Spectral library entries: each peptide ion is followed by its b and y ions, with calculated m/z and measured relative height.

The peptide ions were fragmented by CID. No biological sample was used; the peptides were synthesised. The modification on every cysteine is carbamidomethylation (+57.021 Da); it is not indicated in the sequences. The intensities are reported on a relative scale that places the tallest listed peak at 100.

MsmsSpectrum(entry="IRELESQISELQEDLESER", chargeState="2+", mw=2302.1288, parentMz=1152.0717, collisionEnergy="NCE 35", mass=[391.194, 399.235, 512.319, 520.236, 593.309, 624.291, 633.320, 641.362, 724.349, 728.394, 748.347, 778.402, 788.378, 856.452, 877.390, 892.457, 896.416, 952.958, 969.536, 1000.495, 1005.448, 1017.479, 1056.568, 1065.016, 1095.530, 1118.532, 1185.611, 1247.575, 1298.695, 1334.607, 1426.754, 1447.691, 1555.796, 1575.750, 1662.782, 1670.823, 1783.907, 1791.824, 1904.908, 1912.950], rel=[13, 3, 5, 4, 1, 2, 86, 24, 1, 3, 22, 6, 1, 10, 8, 2, 1, 4, 11, 1, 11, 1, 7, 2, 5, 36, 29, 7, 11, 30, 10, 16, 23, 5, 33, 100, 5, 3, 5, 18], ion=["y3", "b3", "b4", "y4", "b10++", "y10++", "y5", "b5", "y12++", "b6", "y6", "b13++", "y13++", "b7", "y7", "b15++", "y15++", "y16++", "b8", "b17++", "y8", "y17++", "b9", "b18++", "y18++", "y9", "b10", "y10", "b11", "y11", "b12", "y12", "b13", "y13", "y14", "b14", "b15", "y15", "y16", "b16"])

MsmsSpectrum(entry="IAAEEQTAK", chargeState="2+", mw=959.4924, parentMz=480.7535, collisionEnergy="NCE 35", mass=[147.113, 185.128, 218.150, 224.132, 256.166, 319.198, 353.174, 385.208, 424.211, 447.256, 514.251, 576.299, 743.357, 776.378, 814.394, 847.416], rel=[22, 44, 8, 2, 1, 4, 44, 25, 34, 8, 5, 17, 15, 100, 46, 33], ion=["y1", "b2", "y2", "y4++", "b3", "y3", "y6++", "b4", "y8++", "y4", "b5", "y5", "b7", "y7", "b8", "y8"])

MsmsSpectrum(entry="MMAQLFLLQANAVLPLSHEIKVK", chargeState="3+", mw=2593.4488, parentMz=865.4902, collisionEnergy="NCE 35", mass=[244.184, 246.181, 263.088, 334.125, 374.276, 377.235, 462.184, 477.293, 487.360, 525.819, 575.268, 582.361, 616.403, 667.414, 722.336, 724.435, 753.462, 759.954, 823.983, 835.420, 840.494, 880.525, 937.067, 948.505, 953.578, 1010.601, 1050.631, 1054.555, 1067.143, 1076.563, 1131.173, 1163.715, 1166.691, 1175.145, 1224.679, 1232.211, 1261.643, 1262.783, 1332.680, 1333.820, 1431.749, 1447.863, 1518.900, 1544.833], rel=[1, 1, 1, 3, 1, 2, 4, 2, 4, 5, 7, 6, 2, 5, 12, 6, 8, 24, 45, 17, 34, 43, 46, 5, 1, 100, 15, 5, 55, 10, 16, 9, 47, 3, 7, 4, 1, 1, 2, 1, 6, 1, 1, 1], ion=["y4++", "y2", "b2", "b3", "y3", "y6++", "b4", "y8++", "y4", "y9++", "b5", "y10++", "y5", "y12++", "b6", "y13++", "y6", "y14++", "y15++", "b7", "y7", "y16++", "y17++", "b8", "y8", "y18++", "y9", "b19++", "y19++", "b9", "y20++", "y10", "y21++", "b21++", "b22++", "y22++", "b11", "y11", "b12", "y12", "b13", "y13", "y14", "b14"])

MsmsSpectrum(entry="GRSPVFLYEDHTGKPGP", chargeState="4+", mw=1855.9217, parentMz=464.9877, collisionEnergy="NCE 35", mass=[173.092, 199.611, 199.624, 214.130, 228.134, 249.145, 270.136, 270.145, 301.162, 313.151, 322.679, 347.188, 367.505, 379.221, 398.215, 398.240, 404.701, 405.200, 434.547, 454.223, 460.753, 468.230, 469.222, 487.237, 487.245, 497.283, 519.596, 525.274, 529.935, 548.607, 550.754, 556.309, 562.286, 581.293, 600.641, 607.296, 644.352, 680.830, 693.368, 730.352, 730.364, 757.436, 808.395, 871.436, 900.457, 1164.568], rel=[1, 2, 2, 1, 1, 8, 1, 1, 4, 2, 27, 1, 9, 60, 2, 2, 2, 31, 2, 69, 1, 1, 1, 1, 1, 26, 1, 2, 1, 1, 100, 2, 2, 5, 1, 48, 10, 59, 1, 1, 1, 3, 1, 1, 1, 1], ion=["y2", "b4++", "y4++", "b2", "y5++", "b5++", "y8+++", "y3", "b3", "y9+++", "b6++", "y7++", "y10+++", "b7++", "b4", "y4", "y8++", "y11+++", "b11+++", "y12+++", "b8++", "b12+++", "y9++", "b13+++", "y13+++", "b5", "y14+++", "b9++", "b14+++", "y15+++", "y10++", "y6", "b15+++", "b16+++", "y16+++", "y11++", "b6", "y12++", "y7", "b13++", "y13++", "b7", "y8", "b16++", "y16++", "b10"])

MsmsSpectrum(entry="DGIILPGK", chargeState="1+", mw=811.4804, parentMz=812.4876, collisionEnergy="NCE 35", mass=[286.140, 301.187, 399.224, 414.271, 512.308, 527.355, 609.361, 640.439, 666.382, 697.461], rel=[17, 100, 28, 25, 19, 10, 5, 2, 5, 43], ion=["b3", "y3", "b4", "y4", "b5", "y5", "b6", "y6", "b7", "y7"])

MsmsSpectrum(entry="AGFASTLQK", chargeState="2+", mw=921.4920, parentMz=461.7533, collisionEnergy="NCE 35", mass=[147.113, 275.171, 276.134, 324.190, 347.171, 388.255, 397.724, 426.235, 434.203, 489.303, 535.251, 576.335, 647.372, 648.335, 776.394, 794.441, 851.462], rel=[6, 5, 29, 1, 36, 17, 100, 6, 11, 19, 2, 82, 66, 21, 18, 13, 4], ion=["y1", "y2", "b3", "y6++", "b4", "y3", "y7++", "y8++", "b5", "y4", "b6", "y5", "y6", "b7", "b8", "y7", "y8"])

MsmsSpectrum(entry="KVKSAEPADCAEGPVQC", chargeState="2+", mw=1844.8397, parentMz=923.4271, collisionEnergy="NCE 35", mass=[307.107, 356.266, 406.175, 406.237, 443.298, 503.228, 514.335, 560.250, 579.285, 643.377, 672.317, 689.292, 720.843, 740.430, 760.329, 770.377, 809.845, 811.467, 834.406, 859.380, 926.494, 1035.387, 1086.525, 1106.424, 1157.562, 1203.477, 1286.604, 1332.520, 1343.626, 1403.557, 1440.679, 1490.589, 1539.747, 1618.684, 1667.806, 1717.752], rel=[8, 4, 1, 1, 1, 16, 5, 39, 1, 67, 2, 12, 5, 3, 8, 22, 2, 18, 100, 7, 6, 5, 10, 1, 23, 91, 69, 6, 23, 2, 4, 8, 35, 3, 1, 1], ion=["y2", "b3", "y3", "b8++", "b4", "y4", "b5", "y5", "b11++", "b6", "b13++", "y6", "b14++", "b7", "y7", "b15++", "y15++", "b8", "b16++", "y16++", "b9", "y9", "b10", "y10", "b11", "y11", "b12", "y12", "b13", "y13", "b14", "y14", "b15", "y15", "b16", "y16"])

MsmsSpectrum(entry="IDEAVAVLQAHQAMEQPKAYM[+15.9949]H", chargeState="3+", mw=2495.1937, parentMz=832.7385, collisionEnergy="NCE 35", mass=[269.110, 303.112, 333.157, 358.161, 381.684, 429.198, 445.713, 466.175, 510.234, 528.266, 537.213, 575.755, 599.304, 611.273, 638.338, 665.308, 675.302, 698.372, 739.377, 743.832, 762.360, 779.350, 803.898, 811.456, 843.380, 867.928, 890.419, 899.922, 916.454, 939.515, 980.501, 984.975, 1010.552, 1016.020, 1019.461, 1070.027, 1097.552, 1147.611, 1150.502, 1171.069, 1221.539, 1275.669, 1346.706, 1349.598, 1477.747, 1486.657, 1557.694, 1606.789, 1734.848], rel=[1, 2, 1, 2, 2, 8, 2, 3, 4, 7, 3, 2, 9, 4, 2, 2, 2, 13, 6, 13, 15, 23, 7, 54, 5, 9, 3, 58, 2, 3, 1, 100, 3, 1, 4, 13, 2, 3, 3, 19, 2, 1, 3, 1, 2, 1, 1, 3, 4], ion=["y4++", "y2", "y5++", "b3", "y6++", "b4", "y7++", "y3", "y8++", "b5", "y4", "y9++", "b6", "y10++", "b12++", "y5", "y11++", "b7", "b14++", "y12++", "y6", "y13++", "b15++", "b8", "y14++", "b16++", "y7", "y15++", "b17++", "b9", "b18++", "y17++", "b10", "b19++", "y8", "y19++", "b20++", "b11", "y9", "b21++", "y10", "b12", "b13", "y11", "b14", "y12", "y13", "b15", "b16"])

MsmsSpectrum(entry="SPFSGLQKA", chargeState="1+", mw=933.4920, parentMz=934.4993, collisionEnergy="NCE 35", mass=[332.160, 346.208, 419.193, 459.293, 476.214, 516.314, 589.298, 603.346, 717.357, 750.414, 845.452, 847.467], rel=[7, 4, 4, 5, 8, 15, 48, 62, 87, 36, 100, 9], ion=["b3", "y3", "b4", "y4", "b5", "y5", "b6", "y6", "b7", "y7", "b8", "y8"])

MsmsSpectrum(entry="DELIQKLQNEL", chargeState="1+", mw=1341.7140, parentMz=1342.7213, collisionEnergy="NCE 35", mass=[375.187, 471.245, 503.246, 599.304, 616.330, 727.398, 744.425, 840.483, 872.484, 968.541, 985.568, 1082.584, 1098.652, 1211.627, 1227.694], rel=[1, 10, 2, 15, 4, 24, 48, 100, 30, 76, 19, 49, 28, 79, 54], ion=["y3", "b4", "y4", "b5", "y5", "b6", "y6", "b7", "y7", "b8", "y8", "b9", "y9", "b10", "y10"])